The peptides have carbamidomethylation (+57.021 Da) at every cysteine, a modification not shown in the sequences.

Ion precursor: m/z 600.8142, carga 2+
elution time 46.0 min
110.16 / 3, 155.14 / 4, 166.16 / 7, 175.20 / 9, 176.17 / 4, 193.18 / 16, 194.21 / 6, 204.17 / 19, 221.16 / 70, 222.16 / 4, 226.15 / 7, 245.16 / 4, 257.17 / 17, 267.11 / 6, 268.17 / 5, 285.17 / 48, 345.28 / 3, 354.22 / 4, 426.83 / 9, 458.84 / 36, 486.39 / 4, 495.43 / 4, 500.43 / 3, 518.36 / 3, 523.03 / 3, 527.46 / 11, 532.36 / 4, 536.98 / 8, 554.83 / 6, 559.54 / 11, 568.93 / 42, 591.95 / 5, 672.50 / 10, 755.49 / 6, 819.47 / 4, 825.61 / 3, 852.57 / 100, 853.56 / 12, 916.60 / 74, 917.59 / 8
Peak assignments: 175.20 [y1] | 345.28 [y3] | 559.54 [y5] | 672.50 [y6] | 819.47 [y7] | 916.60 [y8] | 458.84 [y8++] | 527.46 [y9++] | 285.17 [b2] | 518.36 [y9-H2O++] | 267.11 [b2-H2O] | 257.17 [a2] | 354.22 [a3] | 591.95 [prec-H2O++] | 110.16 [H immonium] | 917.59 [y8 13C]
Best candidate: M(ox)HPM(ox)LTIAVR (almost certain)
Molecular formula: C51H89N15O14S2; Theoretical neutral mass: 1199.6155 Da; Precursor mass error: -1.4 ppm; Share of listed intensity explained: 42%; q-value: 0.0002; Order not shown by the fragments: T6-I7, A8-V9

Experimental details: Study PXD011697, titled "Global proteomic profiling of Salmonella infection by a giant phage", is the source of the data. Sample conditions: organism: Salmonella enterica serovar Typhimurium; material: cells; medium: M9CA medium with glucose. For digestion, trypsin was used. The spectra were recorded on Orbitrap Fusion Lumos. Fragment m/z values are accurate only to about 0.5.